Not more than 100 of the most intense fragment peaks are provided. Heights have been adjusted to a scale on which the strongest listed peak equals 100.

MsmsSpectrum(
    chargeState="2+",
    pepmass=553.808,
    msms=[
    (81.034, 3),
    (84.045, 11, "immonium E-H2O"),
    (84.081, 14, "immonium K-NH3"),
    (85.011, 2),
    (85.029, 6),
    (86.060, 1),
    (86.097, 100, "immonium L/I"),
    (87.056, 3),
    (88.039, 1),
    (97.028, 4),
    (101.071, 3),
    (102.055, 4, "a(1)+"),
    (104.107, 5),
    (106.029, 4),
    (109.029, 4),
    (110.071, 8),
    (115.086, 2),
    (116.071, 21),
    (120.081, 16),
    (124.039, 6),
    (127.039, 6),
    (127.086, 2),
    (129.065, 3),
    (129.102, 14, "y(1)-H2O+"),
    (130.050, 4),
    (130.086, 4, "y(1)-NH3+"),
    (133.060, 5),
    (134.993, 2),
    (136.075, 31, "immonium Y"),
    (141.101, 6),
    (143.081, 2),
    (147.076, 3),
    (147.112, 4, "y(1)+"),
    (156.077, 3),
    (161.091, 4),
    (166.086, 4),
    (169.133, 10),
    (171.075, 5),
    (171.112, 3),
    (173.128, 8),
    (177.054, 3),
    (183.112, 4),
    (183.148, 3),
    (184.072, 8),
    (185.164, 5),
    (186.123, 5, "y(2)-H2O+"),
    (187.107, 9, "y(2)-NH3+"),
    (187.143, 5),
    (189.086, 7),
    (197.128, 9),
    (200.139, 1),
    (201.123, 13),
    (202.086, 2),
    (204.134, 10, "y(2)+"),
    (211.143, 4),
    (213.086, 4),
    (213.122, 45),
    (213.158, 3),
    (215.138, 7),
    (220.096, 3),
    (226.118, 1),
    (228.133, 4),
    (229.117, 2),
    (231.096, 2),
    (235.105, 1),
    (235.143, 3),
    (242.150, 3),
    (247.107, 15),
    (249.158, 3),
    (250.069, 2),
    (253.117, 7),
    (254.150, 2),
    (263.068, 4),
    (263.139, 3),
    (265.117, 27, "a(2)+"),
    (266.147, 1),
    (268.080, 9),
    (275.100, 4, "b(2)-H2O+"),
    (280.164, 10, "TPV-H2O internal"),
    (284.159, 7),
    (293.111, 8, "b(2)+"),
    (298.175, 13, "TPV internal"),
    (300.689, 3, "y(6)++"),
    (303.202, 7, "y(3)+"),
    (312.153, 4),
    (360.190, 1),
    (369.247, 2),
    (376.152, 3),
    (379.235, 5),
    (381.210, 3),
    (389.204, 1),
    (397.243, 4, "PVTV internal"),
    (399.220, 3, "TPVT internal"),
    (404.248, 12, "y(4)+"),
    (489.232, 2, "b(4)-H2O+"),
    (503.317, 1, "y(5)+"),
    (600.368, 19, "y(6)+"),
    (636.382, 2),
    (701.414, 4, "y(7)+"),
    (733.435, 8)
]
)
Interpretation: EYLTPVTVGK - secure
Elemental formula: C51H83N11O16
Calculated monoisotopic mass: 1105.6019 Da
Intensity explained: 46%
Bonds covered: 8 of 9
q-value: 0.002
Neutral mass: 1105.601 Da

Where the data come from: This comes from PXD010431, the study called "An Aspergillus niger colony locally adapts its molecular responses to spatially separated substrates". organism=Aspergillus niger. Sample details: extract: tryptic peptides. Digestion: trypsin. Acquisition instrument: Q Exactive.